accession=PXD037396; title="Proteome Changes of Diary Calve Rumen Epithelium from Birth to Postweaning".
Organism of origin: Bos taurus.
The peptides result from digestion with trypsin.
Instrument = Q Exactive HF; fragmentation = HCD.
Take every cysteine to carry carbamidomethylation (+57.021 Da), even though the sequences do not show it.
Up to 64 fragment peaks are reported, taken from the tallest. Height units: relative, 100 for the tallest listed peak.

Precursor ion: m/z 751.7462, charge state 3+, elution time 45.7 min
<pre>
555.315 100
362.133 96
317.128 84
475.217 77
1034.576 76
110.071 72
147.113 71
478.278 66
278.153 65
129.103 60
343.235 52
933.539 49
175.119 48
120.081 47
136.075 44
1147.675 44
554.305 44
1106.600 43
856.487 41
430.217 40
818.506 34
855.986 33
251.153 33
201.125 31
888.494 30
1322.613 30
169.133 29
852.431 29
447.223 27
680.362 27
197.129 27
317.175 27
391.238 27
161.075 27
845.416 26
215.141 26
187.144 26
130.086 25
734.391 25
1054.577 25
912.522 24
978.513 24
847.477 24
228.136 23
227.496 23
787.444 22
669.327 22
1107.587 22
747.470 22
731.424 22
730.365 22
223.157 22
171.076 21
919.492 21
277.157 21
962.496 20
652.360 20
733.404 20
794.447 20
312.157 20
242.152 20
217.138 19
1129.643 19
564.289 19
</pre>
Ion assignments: {"y1 +K": 147.113, "y4 +PPH": 478.278, "y6 +LR": 747.470, "y7 +A": 818.506, "y8 +D": 933.539, "y9 +T": 1034.576, "y10 +L": 1147.675, "y14^2+": 787.444, "y15^2+ +H": 855.986, "y16^2+ +L": 912.522, "b3 +GMQ": 317.128, "b4 +L": 430.217, "b6 +LH": 680.362, "b9 +INA": 978.513, "b10 +Q": 1106.600, "b16^2+": 888.494, "y1-18": 129.103, "y1-17": 130.086, "y10-18": 1129.643, "y15-17^2+": 847.477, "b12-17^2+": 652.360, "a2": 161.075, "H immonium": 110.071, "y15^2+ isotope": 856.487}
Shortlist:
1. GMQLLHINAQLTDALRPPHK	99%
Modifications: none | Theoretical neutral mass: 2252.2212 Da | Matched intensity: 43% | Bond coverage: 12 of 19 | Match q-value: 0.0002 | Protein match: Gamma-interferon-inducible lysosomal thiol reductase (IFI30, A6QPN6) | Location: 178-197